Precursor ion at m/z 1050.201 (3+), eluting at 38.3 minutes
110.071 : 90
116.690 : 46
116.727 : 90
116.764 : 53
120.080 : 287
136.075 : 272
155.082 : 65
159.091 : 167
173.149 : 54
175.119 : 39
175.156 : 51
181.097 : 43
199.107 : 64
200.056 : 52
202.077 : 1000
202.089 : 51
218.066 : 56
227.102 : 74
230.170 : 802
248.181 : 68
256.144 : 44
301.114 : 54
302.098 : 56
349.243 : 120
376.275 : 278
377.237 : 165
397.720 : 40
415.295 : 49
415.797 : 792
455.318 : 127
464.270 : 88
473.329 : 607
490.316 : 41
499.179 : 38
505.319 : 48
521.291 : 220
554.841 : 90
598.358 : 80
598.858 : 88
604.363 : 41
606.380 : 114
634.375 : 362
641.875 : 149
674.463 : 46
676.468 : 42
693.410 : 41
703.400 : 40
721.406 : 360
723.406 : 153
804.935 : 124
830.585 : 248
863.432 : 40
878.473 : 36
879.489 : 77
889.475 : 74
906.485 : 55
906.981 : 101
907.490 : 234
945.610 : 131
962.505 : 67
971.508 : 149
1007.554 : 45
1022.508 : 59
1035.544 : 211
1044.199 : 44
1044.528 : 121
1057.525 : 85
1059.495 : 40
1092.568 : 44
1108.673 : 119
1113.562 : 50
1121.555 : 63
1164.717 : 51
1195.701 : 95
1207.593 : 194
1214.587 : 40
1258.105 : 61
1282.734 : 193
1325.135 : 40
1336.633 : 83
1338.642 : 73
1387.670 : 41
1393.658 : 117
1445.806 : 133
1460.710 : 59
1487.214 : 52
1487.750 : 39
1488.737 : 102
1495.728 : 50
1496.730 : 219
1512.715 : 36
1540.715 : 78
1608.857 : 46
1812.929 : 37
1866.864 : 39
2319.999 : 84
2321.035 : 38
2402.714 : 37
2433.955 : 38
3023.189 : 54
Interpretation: (tmt)-FSGISWQGDEGFYYSSYDK(tmt)PK(tmt), high
Share of listed intensity explained: 71%
Order not shown by the fragments: none
Fragment assignments: 230.170 = intact tag, 415.797 = y3++, 473.329 = y2, 634.375 = b4, 721.406 = b5, 120.080 = immonium F, 376.275 = y1, 136.075 = immonium Y, 830.585 = y3, 907.490 = b6, 521.291 = b3, 1035.544 = b7, 1207.593 = b9, 1282.734 = y7, 159.091 = immonium W, 377.237 = b1, 723.406 = y8++, 971.508 = y12++, 641.875 = y7++, 1445.806 = y8, 945.610 = y4, 455.318 = y2-H2O, 804.935 = y9++, 1044.528 = parent-NH3+++, 349.243 = a1, 1108.673 = y5, 1393.658 = b11, 606.380 = a4, 906.981 = y11++, 1195.701 = y6, 554.841 = y5++, 464.270 = b2, 598.858 = y6++ isotope, 1057.525 = y14++, 1336.633 = b10, 598.358 = y6++, 1540.715 = b12, 879.489 = a6, 889.475 = b6-H2O, 1338.642 = b19++, 962.505 = y12-H2O++, 1121.555 = y15++, 1258.105 = y17++, 302.098 = int(GDE), 301.114 = int(QGD), 1608.857 = y9, 1007.554 = a7, 1044.199 = parent-H2O+++, 1092.568 = b8, 693.410 = a5, 1214.587 = y16++, 703.400 = b5-H2O, 1866.864 = b14, 1812.929 = y11, 878.473 = y10++

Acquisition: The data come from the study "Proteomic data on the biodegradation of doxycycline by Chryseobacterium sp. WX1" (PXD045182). The sample was prepared from Chryseobacterium sp. P567. The sample: strain: WX1; material: cells; time: 24 h; medium: doxycycline degradation medium. enzyme=trypsin. Acquired on Orbitrap Exploris 480 with HCD.